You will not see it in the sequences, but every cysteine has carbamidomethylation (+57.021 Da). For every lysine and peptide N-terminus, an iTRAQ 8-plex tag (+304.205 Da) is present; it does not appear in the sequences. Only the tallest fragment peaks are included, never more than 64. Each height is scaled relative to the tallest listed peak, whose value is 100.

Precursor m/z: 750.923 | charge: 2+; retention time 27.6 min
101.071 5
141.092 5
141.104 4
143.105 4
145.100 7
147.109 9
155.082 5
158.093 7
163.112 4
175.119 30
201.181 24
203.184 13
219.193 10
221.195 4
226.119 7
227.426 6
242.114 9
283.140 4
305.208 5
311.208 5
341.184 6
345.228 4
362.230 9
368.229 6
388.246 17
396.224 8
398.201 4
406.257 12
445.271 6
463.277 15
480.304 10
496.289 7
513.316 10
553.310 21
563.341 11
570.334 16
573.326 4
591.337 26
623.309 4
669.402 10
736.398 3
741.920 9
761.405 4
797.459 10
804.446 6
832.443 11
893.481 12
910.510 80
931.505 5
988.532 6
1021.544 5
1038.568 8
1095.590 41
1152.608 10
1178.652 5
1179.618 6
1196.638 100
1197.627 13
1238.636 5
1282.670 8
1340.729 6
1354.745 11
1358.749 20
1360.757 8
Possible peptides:
  TGQP[Oxidation]GAVGPAGIR (90%)
Modified residues: oxidation on P4 | Theoretical neutral mass: 1499.8363 Da | Share of listed intensity explained: 67% | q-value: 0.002 | Neutral mass: 1499.831 Da
Peaks accounted for:
101.071 5 Q immonium
141.092 5 ?
141.104 4 ?
143.105 4 ?
145.100 7 ?
147.109 9 ?
155.082 5 internal GP
158.093 7 y1-NH3+
163.112 4 ?
175.119 30 y1+
201.181 24 ?
203.184 13 ?
219.193 10 ?
221.195 4 ?
226.119 7 internal GPA
227.426 6 ?
242.114 9 internal QP[Oxidation]
283.140 4 internal GPAG
305.208 5 ?
311.208 5 ?
341.184 6 ?
345.228 4 y3+
362.230 9 ?
368.229 6 ?
388.246 17 ?
396.224 8 ?
398.201 4 internal P[Oxidation]GAVG
406.257 12 b1+
445.271 6 b2-H2O+
463.277 15 b2+
480.304 10 ?
496.289 7 y5-NH3+
513.316 10 y5+
553.310 21 y6-NH3+
563.341 11 a3+
570.334 16 y6+
573.326 4 b3-H2O+
591.337 26 b3+
623.309 4 ?
669.402 10 y7+
736.398 3 ?
741.920 9 precursor-H2O++
761.405 4 b5+
797.459 10 y9+
804.446 6 a6+
832.443 11 b6+
893.481 12 y10-NH3+
910.510 80 y10+
931.505 5 b7+
988.532 6 b8+
1021.544 5 y11-NH3+
1038.568 8 y11+
1095.590 41 y12+
1152.608 10 ?
1178.652 5 ?
1179.618 6 ?
1196.638 100 b11-NH3+
1197.627 13 ?
1238.636 5 ?
1282.670 8 ?
1340.729 6 ?
1354.745 11 ?
1358.749 20 ?
1360.757 8 ?

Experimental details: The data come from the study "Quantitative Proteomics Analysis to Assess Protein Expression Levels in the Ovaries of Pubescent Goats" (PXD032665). Source species: Capra hircus. Recorded for this sample: strain: Anhui white goat; material: ovary; itraq mix: prepubertal and pubertal ovaries. Cleavage enzyme: trypsin. The experiment used Q Exactive HF as its mass spectrometer.